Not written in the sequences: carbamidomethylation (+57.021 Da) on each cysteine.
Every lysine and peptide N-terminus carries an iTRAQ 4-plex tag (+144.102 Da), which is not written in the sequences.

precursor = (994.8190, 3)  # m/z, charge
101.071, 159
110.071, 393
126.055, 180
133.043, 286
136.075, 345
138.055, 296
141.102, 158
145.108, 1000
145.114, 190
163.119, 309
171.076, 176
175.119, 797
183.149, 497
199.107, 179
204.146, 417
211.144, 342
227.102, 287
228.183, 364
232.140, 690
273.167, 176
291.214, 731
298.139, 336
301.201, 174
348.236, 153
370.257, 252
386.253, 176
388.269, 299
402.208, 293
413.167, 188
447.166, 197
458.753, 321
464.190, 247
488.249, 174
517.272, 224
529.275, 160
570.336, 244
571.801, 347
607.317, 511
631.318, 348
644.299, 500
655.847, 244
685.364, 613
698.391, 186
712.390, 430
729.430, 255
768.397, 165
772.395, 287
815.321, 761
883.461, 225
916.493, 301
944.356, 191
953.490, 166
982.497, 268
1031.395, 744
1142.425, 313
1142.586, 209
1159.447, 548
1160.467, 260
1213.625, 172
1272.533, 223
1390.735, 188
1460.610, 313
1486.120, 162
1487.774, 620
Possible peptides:
- SPAEDKPEAPLVSTLQSEGYMCER (confident, 99%)
Chemical formula: C121[13C]6H204N32[15N]2O44S2
Monoisotopic mass: 2981.4354 Da
Precursor mass error: -0.1 ppm
Matched intensity: 66%
Bonds covered: 16 of 23
Observed mass: 2981.435 Da
Assigned peaks: 101.07 -> Imm-Q, 133.04 -> Imm-C(cam), 136.08 -> Imm-Y, 145.11 -> tag ion, 175.12 -> y1, 183.15 -> int PL-CO, 199.11 -> int PE-CO, 204.15 -> a1, 211.14 -> int PL, 227.10 -> int PE, 232.14 -> b1, 298.14 -> int PAE, 301.20 -> a2, 370.26 -> int KP, 413.17 -> int PAED, 447.17 -> y3-NH3, 458.75 -> b6(2+), 464.19 -> y3, 517.27 -> int EDK, 529.28 -> b4, 570.34 -> int KPEA, 571.80 -> b8(2+), 607.32 -> b9(2+), 644.30 -> b5, 655.85 -> b10(2+), 685.36 -> int PAEDK, 712.39 -> b11(2+), 815.32 -> y6, 916.49 -> b6, 944.36 -> y7, 1031.40 -> y8, 1142.43 -> y9-NH3, 1142.59 -> b8, 1159.45 -> y9, 1213.63 -> b9, 1272.53 -> y10, 1460.61 -> y12

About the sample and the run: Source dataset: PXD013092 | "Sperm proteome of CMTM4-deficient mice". Sample species: Mus musculus. Recorded for this sample: material: sperm; itraq mix: Cmtm4 knockout and wild type. Digestion: trypsin. Spectrometer: Q Exactive.